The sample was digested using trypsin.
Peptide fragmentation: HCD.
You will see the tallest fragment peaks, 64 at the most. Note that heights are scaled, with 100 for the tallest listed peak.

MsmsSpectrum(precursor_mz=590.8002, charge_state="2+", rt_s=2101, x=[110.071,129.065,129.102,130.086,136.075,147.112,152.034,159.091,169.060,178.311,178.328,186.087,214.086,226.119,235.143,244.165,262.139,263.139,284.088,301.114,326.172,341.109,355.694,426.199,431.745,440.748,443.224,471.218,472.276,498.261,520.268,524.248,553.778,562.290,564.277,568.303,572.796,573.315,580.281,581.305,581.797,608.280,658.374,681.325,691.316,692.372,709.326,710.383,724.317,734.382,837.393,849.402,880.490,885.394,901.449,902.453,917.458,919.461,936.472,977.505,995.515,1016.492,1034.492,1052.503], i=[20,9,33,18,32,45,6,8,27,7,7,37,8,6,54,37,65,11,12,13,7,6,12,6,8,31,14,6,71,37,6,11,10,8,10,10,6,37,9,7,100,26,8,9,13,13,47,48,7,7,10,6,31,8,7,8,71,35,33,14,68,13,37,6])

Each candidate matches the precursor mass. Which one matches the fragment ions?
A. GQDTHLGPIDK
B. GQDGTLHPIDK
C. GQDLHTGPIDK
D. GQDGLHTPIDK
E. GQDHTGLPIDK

(D)
Count the b and y ions that match: 13 for A, 13 for B, 13 for C, 17 for D and 13 for E.

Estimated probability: 99%
What each peak is:
m/z 147.112: y1 +K
m/z 262.139: y2 +D
m/z 472.276: y4 +PI
m/z 710.383: y6 +HT
m/z 355.694: y6++
m/z 880.490: y8 +GL
m/z 440.748: y8++
m/z 995.515: y9 +D
m/z 498.261: y9++
m/z 562.290: y10++ +Q
m/z 186.087: b2 +GQ
m/z 301.114: b3 +D
m/z 471.218: b5 +GL
m/z 608.280: b6 +H
m/z 709.326: b7 +T
m/z 919.461: b9 +PI
m/z 1034.492: b10 +D
m/z 129.102: y1-H2O
m/z 130.086: y1-NH3
m/z 692.372: y6-H2O
m/z 431.745: y8-H2O++
m/z 977.505: y9-H2O
m/z 553.778: y10-NH3++
m/z 169.060: b2-NH3
m/z 284.088: b3-NH3
m/z 341.109: b4-NH3
m/z 691.316: b7-H2O
m/z 901.449: b9-H2O
m/z 443.224: a5
m/z 580.281: a6
m/z 581.797: prec-H2O++
m/z 326.172: int PID
m/z 110.071: immonium H